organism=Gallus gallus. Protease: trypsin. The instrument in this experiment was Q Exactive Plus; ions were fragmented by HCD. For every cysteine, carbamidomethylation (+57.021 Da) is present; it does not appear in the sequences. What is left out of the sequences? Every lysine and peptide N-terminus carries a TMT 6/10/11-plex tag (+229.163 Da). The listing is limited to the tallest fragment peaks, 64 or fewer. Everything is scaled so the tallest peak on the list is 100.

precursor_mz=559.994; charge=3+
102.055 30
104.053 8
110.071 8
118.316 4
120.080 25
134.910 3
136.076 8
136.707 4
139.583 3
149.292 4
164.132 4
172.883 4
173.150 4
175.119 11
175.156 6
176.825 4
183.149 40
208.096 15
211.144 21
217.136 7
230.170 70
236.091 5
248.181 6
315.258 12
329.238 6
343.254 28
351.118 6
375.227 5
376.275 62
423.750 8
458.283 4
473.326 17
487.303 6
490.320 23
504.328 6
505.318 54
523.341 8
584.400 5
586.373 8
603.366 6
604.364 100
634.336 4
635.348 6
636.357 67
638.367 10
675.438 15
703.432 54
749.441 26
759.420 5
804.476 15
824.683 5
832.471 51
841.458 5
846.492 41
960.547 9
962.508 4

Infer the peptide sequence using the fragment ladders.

Precursor neutral mass is 1676.960 Da (m/z 559.994, charge state 3+).

The y-ion series, read from the C-terminus, with a start of 19.018 (water plus a proton):
y1 376.275: +357.257 = K(+229.16)
y2 505.318: +129.043 = E
y3 636.357: +131.039 = M
y4 749.441: +113.084 = L/I
y5 846.492: +97.051 = P
The whole peptide (MH+) lies 831.48 above the last y ion, matching residues not identified by this step

In the b series, reading runs from the N-terminus and begins at a proton (1.007):
b1 343.254: +342.247 = L/I with the terminal +229.16
b2 490.320: +147.066 = F
b3 604.364: +114.044 = N
b4 703.432: +99.068 = V
b5 832.471: +129.039 = E

The matching peptide is IFNVEPLMEK; 1676.958 Da is its calculated mass. The mass differences alone cannot distinguish L from I.

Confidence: firm
Annotation: 102.055: imm E, 104.053: imm M, 120.080: imm F, 183.149: int(PL-CO), 211.144: int(PL), 230.170: intact tag, 315.258: a1, 343.254: b1, 375.227: y4++, 376.275: y1, 423.750: y5++, 487.303: y2-H2O, 490.320: b2, 505.318: y2, 604.364: b3, 636.357: y3, 675.438: a4, 703.432: b4, 749.441: y4, 804.476: a5, 832.471: b5, 846.492: y5